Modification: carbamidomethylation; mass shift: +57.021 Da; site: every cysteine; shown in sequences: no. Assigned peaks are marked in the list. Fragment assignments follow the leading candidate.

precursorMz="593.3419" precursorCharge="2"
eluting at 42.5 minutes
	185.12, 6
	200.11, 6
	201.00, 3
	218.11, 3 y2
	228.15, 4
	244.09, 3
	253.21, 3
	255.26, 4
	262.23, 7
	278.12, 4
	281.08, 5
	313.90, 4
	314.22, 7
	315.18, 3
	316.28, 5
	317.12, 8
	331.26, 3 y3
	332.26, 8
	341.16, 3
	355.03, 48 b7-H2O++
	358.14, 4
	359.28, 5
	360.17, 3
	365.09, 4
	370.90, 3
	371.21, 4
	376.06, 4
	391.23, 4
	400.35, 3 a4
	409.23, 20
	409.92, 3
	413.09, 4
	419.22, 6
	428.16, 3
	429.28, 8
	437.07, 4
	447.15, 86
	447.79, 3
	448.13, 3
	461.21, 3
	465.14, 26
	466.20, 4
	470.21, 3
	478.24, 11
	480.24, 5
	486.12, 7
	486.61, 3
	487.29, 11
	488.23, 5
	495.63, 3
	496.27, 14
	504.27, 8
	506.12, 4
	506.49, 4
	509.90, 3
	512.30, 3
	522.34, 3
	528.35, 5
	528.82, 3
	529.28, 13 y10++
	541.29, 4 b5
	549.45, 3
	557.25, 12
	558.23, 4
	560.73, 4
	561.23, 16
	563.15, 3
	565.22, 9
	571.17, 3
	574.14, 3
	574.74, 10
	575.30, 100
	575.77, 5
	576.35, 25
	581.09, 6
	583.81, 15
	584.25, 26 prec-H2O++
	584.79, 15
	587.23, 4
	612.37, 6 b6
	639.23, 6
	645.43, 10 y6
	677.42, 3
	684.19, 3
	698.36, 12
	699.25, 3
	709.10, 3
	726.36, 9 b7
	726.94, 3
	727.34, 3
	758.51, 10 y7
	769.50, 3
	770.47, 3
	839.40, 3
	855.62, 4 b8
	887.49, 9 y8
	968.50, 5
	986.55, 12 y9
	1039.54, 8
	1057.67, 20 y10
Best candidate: KAVELANELAK - 0.99
Backbone bonds with an ion: 9 of 10
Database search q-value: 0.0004
From protein: Uncharacterized protein (AB1Y20_009044, A0AB34JZM0)
Residues: 540-550
Protein's organism: Prymnesium parvum

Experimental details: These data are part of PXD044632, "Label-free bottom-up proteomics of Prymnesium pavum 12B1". Material from Prymnesium parvum was analysed. Sample details: strain: 12B1; material: lyophilized cell pellet; extract: tryptic peptides (urea/SDS lysate). Protease: trypsin. Precursors were fragmented using CID; instrument: Orbitrap Fusion. Low-resolution MS/MS; allow 0.5 m/z on fragment masses.